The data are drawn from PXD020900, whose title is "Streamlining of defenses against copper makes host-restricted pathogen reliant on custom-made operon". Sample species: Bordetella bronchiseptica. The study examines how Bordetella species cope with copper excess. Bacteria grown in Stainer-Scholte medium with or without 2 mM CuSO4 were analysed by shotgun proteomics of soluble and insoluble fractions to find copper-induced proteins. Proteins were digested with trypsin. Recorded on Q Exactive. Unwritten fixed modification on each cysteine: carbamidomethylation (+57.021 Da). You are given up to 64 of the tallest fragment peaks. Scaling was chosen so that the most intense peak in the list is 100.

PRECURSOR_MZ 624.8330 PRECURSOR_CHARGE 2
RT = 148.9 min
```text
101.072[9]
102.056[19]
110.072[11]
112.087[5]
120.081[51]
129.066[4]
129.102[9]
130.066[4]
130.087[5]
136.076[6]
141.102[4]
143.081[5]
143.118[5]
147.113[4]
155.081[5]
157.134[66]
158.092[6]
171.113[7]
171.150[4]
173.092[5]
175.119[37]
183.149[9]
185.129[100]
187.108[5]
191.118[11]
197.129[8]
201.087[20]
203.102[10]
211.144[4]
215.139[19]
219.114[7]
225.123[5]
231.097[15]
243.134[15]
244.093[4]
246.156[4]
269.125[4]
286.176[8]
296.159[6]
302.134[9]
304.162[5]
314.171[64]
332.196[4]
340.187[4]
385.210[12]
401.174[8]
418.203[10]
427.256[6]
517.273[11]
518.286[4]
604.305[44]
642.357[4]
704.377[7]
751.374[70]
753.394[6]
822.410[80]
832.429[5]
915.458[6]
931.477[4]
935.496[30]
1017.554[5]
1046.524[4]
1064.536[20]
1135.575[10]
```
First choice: LAELAFSVNER (very high, 99%)
Calculated monoisotopic mass: 1247.6510 Da | Error: +0.4 ppm | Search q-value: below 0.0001 | Taxon: Bordetella bronchiseptica | Precursor neutral mass: 1247.651 Da | Order not shown by the fragments: none
What each peak is:
* 175.119 = y1
* 304.162 = y2
* 418.203 = y3
* 517.273 = y4
* 604.305 = y5
* 751.374 = y6
* 822.410 = y7
* 935.496 = y8
* 1064.536 = y9
* 1135.575 = y10
* 185.129 = b2
* 314.171 = b3
* 427.256 = b4
* 158.092 = y1-NH3
* 401.174 = y3-NH3
* 1046.524 = y9-H2O
* 296.159 = b3-H2O
* 157.134 = a2
* 286.176 = a3
* 173.092 = int AE-CO
* 187.108 = int SV
* 191.118 = int AF-CO
* 201.087 = int AE
* 215.139 = int EL-CO
* 219.114 = int AF
* 225.123 = int EL-H2O
* 243.134 = int EL
* 244.093 = int NE
* 332.196 = int LAF
* 385.210 = int AELA
* 102.056 = Imm-E
* 112.087 = Imm-R-NH3
* 120.081 = Imm-F